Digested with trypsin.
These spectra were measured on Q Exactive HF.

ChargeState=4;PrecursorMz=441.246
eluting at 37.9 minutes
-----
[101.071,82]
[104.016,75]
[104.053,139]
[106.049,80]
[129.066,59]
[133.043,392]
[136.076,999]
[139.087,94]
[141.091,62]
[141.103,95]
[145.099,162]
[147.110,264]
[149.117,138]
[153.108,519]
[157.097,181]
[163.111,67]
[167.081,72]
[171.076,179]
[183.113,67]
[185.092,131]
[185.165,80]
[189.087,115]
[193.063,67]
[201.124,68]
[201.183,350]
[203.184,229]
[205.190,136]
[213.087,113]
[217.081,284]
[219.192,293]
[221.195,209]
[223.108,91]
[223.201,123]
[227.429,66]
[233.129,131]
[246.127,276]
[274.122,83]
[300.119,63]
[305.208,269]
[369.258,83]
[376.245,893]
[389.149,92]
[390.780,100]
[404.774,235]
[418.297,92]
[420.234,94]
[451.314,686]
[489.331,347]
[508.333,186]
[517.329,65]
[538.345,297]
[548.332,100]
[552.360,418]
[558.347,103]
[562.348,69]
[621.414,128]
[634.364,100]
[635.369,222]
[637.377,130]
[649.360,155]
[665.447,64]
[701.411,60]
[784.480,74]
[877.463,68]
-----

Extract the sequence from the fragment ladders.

Precursor m/z 441.246, charge 4+, neutral mass 1760.955 Da.

Here is the y series, read from the C-terminus and starting from water plus a proton (19.018):
y1 451.314: +432.296 = K(+304.21)
y2 538.345: +87.031 = S
y3 701.411: +163.066 = Y
Subtract the last y ion from the whole peptide (MH+): 1060.55 = an unresolved gap

From the N-terminus, the b series, with one proton (1.007) as its origin:
b1 376.245: +375.238 = A with the terminal +304.21
b2 489.331: +113.086 = L/I
b3 649.360: +160.029 = C(+57.02)
b5 877.463: +228.103 = a gap consistent with D + L/I, or E + V, or M + P, or N + N

b 877.463 plus y 701.411 differs from the neutral mass plus two protons by 184.10 = a gap consistent with P + S

What the steps support is (itraq8)-ALC(cam)[228.103 Da][184.10 Da]YSK(itraq8); they leave the rest open. L = Leu or Ile.

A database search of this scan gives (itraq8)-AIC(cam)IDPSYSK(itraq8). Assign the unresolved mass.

228.103 Da is ID, whose residues add up to 228.111.
184.10 Da is PS, whose residues add up to 184.085.
Calculated mass 1760.959 Da; observed 1760.955 Da.

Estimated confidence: 0.99
Explained peaks:
mz,ion
136.076,immonium Y
376.245,b1
451.314,y1
133.043,immonium C(cam)
489.331,b2
538.345,y2
305.208,whole tag
649.360,b3
877.463,b5
701.411,y3